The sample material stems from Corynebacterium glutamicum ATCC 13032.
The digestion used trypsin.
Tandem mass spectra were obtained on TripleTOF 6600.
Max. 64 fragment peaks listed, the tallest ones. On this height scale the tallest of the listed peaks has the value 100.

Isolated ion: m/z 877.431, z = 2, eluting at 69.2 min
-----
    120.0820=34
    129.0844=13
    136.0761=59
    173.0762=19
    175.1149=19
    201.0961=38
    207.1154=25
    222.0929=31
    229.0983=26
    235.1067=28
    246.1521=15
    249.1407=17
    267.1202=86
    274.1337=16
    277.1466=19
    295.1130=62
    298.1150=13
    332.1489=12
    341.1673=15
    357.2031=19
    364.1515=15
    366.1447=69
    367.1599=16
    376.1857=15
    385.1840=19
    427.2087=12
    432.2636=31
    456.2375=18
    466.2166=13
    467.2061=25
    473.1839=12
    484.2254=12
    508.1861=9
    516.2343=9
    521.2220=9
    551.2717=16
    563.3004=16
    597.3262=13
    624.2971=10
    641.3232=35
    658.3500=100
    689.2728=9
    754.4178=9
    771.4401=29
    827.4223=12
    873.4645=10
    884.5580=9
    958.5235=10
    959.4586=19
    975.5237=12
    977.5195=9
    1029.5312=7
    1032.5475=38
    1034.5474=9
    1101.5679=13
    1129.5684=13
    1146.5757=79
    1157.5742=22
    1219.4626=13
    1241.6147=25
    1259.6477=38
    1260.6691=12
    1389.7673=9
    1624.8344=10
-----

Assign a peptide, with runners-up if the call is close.
MYAEINGGFIPEGTVR
Assignment confidence: near certain, 99%

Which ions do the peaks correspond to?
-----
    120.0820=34 F immonium
    129.0844=13 none
    136.0761=59 Y immonium
    173.0762=19 none
    175.1149=19 none
    201.0961=38 none
    207.1154=25 none
    222.0929=31 none
    229.0983=26 none
    235.1067=28 internal-YA
    246.1521=15 none
    249.1407=17 none
    267.1202=86 a2
    274.1337=16 none
    277.1466=19 none
    295.1130=62 b2
    298.1150=13 none
    332.1489=12 none
    341.1673=15 none
    357.2031=19 none
    364.1515=15 internal-YAE
    366.1447=69 b3
    367.1599=16 none
    376.1857=15 none
    385.1840=19 none
    427.2087=12 none
    432.2636=31 y4
    456.2375=18 none
    466.2166=13 none
    467.2061=25 none
    473.1839=12 none
    484.2254=12 none
    508.1861=9 none
    516.2343=9 none
    521.2220=9 none
    551.2717=16 none
    563.3004=16 none
    597.3262=13 none
    624.2971=10 none
    641.3232=35 y6-NH3
    658.3500=100 y6
    689.2728=9 none
    754.4178=9 y7-NH3
    771.4401=29 y7
    827.4223=12 none
    873.4645=10 none
    884.5580=9 none
    958.5235=10 none
    959.4586=19 none
    975.5237=12 y9
    977.5195=9 none
    1029.5312=7 none
    1032.5475=38 y10
    1034.5474=9 none
    1101.5679=13 none
    1129.5684=13 y11-NH3
    1146.5757=79 y11
    1157.5742=22 none
    1219.4626=13 none
    1241.6147=25 none
    1259.6477=38 none
    1260.6691=12 none
    1389.7673=9 none
    1624.8344=10 none
-----

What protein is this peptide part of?
UDP-N-acetylglucosamine 1-carboxyvinyltransferase (Cgl0352, Q8NTF5), residues 1 to 16.

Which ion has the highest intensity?
The ion y6 gives the peak at m/z 658.3500; it corresponds to the last 6 residues (PEGTVR), charge 1+.

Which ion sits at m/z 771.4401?
m/z: 771.4401 | Ion: y7 | Description: the last 7 residues (IPEGTVR), charge 1+

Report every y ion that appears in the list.
y4, y6, y7, y9, y10 and y11.